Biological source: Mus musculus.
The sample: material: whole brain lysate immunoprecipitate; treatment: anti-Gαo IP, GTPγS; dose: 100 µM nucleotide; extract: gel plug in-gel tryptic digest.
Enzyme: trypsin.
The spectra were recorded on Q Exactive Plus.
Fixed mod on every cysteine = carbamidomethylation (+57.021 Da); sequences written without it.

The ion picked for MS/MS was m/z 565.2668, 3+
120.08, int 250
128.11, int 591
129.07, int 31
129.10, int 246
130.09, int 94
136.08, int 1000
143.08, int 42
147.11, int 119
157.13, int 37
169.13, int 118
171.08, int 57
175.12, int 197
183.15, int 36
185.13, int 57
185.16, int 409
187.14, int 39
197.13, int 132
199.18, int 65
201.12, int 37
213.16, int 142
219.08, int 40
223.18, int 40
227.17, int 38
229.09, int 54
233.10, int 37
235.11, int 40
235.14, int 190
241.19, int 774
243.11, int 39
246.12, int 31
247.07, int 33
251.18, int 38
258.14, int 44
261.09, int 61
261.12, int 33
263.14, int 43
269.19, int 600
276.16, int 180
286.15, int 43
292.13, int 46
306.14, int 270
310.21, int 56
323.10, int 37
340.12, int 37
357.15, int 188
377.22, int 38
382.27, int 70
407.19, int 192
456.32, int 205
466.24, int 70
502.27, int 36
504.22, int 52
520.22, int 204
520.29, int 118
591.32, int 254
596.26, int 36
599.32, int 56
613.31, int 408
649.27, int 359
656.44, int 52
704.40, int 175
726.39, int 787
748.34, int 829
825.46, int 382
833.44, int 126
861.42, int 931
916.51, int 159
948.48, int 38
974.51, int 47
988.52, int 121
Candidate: NNQFNQDELALMEK
Reliability: 99%
Formula: C71H112N20O26S
Calculated monoisotopic mass: 1692.7777 Da
Mass error: +0.5 ppm
Intensity explained: 17%
Bonds covered: 10 of 13
Protein: Tumor necrosis factor alpha-induced protein 8 (Tnfaip8, Q921Z5)
Taxon: Mus musculus
Measured neutral mass: 1692.779 Da
Order taken from the database: N5-Q6, A10-L11
Labelled peaks: {"imm F": 120.08, "y1-18": 129.10, "y1-17": 130.09, "y1": 147.11, "b2": 229.09, "y2-18": 258.14, "y2": 276.16, "b3-17": 340.12, "b3": 357.15, "y3": 407.19, "y4-18": 502.27, "b4": 504.22, "y5": 591.32, "y6": 704.40, "y7": 833.44, "y8": 948.48}